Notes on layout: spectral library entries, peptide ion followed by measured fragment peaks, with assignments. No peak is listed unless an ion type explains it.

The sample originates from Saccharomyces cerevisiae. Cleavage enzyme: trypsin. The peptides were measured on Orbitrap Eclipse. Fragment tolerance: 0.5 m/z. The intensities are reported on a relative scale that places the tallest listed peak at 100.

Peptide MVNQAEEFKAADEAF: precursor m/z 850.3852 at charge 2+
(481.2, 9) "y4"
(544.3, 11) "b5"
(673.2, 16) "b6"
(732.3, 52) "b13++"
(751.4, 34) "y7"
(767.9, 100) "b14++"
(802.2, 42) "b7"
(898.5, 19) "y8"
(932.3, 11) "b8-NH3"
(949.5, 20) "b8"
(950.5, 15) "b8 iso1"
(1027.4, 18) "y9"
(1028.5, 10) "y9 iso1"
(1077.5, 11) "b9"
(1148.5, 14) "b10"
(1149.5, 8) "b10 iso1"
(1156.5, 18) "y10"
(1157.5, 14) "y10 iso1"
(1219.6, 38) "b11"
(1220.6, 28) "b11 iso1"
(1227.6, 12) "y11"
(1228.6, 9) "y11 iso1"
(1334.6, 16) "b12"
(1335.6, 12) "b12 iso1"
Est. probability: 99%